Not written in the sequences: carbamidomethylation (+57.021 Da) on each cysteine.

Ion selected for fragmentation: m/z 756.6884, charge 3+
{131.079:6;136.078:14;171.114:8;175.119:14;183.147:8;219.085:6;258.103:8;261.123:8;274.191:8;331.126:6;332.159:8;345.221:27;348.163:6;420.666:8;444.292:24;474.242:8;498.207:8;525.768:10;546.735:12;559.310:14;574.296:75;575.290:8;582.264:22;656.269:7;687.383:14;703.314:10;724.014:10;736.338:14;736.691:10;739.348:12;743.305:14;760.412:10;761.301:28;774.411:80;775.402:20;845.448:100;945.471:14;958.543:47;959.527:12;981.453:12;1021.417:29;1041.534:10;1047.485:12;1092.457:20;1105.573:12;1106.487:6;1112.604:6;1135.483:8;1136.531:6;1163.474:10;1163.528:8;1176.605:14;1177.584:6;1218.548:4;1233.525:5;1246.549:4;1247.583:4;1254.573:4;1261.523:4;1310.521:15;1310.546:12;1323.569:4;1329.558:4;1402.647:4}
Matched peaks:
y1 +R 175.119
y2 +V 274.191
y3 +A 345.221
y4 +V 444.292
y5 +D 559.310
y6 +Q 687.383
y7 +S 774.411
y8 +A 845.448
y9 +L 958.543
y10 +M[Oxidation] 1105.573
y11 +A 1176.605
b7 761.301
b9 +PY 1021.417
b10 +A 1092.457
b10^2+ 546.735
b11 +A 1163.474
b12 +M[Oxidation] 1310.521
b20^2+ 1047.485
y11-CH4SO 1112.604
b6-H2O 656.269
b7-H2O 743.305
b13-H2O^2+ 703.314
internal-VA 171.114
internal-PY 261.123
internal-SQD 331.126
internal-PYA 332.159
imm Y 136.078
Plausible peptides:
1) ADRDESSPYAAM[Oxidation]LASQDVAVR | very strong
Monoisotopic mass: 2267.0488 Da
Bonds covered: 13 of 20
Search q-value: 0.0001

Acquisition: The study asks how after-ripening, which reduces grain dormancy, changes phosphosignaling in barley embryos during water imbibition. Freshly harvested and after-ripened half-grains were imbibed for 0, 1, 3 and 10 h, and the phosphoproteomes of the dissected embryos were compared. Enzymatic digestion was performed using trypsin. MS instrument: TripleTOF 5600.